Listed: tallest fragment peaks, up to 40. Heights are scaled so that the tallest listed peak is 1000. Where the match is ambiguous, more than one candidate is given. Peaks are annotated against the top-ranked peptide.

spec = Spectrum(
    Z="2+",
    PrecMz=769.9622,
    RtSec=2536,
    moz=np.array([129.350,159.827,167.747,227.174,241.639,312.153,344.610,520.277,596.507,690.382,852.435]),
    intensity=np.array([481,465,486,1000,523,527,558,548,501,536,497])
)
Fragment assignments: b2 227.174; internal PVD 312.153; y4 520.277; y6 690.382
First choice: LLLPVDVVVAPEFK, probability 0.60
Observed mass: 1537.910 Da

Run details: The sample analysed here came from Eubacterium maltosivorans. Cell pellets were sonicated, reduced (DTT), denatured (urea), alkylated (acrylamide), cleaned up by PAC on speedbeads, trypsin-digested overnight; peptides analysed by nanoLC-MS/MS on an Orbitrap Exploris 480. Sample details: material: cells; medium: basal medium with 2.5 g/L peptone and 2.5 g/L yeast extract; time: late exponential phase. Digestion enzyme: trypsin. How were the spectra acquired? On Orbitrap Exploris 480, using HCD.